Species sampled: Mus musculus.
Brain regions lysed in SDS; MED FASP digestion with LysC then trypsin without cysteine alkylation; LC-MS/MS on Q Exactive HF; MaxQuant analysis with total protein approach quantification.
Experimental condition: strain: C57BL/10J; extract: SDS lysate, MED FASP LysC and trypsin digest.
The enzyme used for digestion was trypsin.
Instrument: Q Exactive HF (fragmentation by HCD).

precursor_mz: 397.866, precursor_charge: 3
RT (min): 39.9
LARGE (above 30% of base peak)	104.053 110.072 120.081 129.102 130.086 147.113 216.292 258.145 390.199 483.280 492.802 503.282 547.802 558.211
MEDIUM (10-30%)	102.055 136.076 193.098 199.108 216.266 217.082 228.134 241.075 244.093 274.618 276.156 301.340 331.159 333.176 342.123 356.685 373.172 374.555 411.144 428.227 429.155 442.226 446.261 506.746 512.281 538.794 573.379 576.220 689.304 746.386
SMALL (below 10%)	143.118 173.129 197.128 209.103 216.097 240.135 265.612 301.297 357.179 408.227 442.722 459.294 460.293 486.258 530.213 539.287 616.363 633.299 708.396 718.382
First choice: TCHSFIINEK (0.99)
Calculated mass: 1190.5754 Da
Matched intensity: 52%
Cleavages seen: 7 of 9
Protein match: Eukaryotic translation initiation factor 3 subunit C (Eif3c, Q8R1B4)
Position in protein: 749-758
Species: Mus musculus
Precursor neutral mass: 1190.576 Da
Matched peaks:
- E immonium, 102.055
- H immonium, 110.072
- F immonium, 120.081
- y1-H2O, 129.102
- y1-NH3, 130.086
- y1, 147.113
- int(NE-CO), 216.097
- int(IN), 228.134
- int(CH), 241.075
- int(NE), 244.093
- y2-H2O, 258.145
- y2, 276.156
- b3, 342.123
- int(INE), 357.179
- y3-NH3, 373.172
- y3, 390.199
- b4-H2O, 411.144
- b4, 429.155
- y4-NH3, 486.258
- y4, 503.282
- b5-H2O, 558.211
- b5, 576.220
- y5, 616.363
- b6, 689.304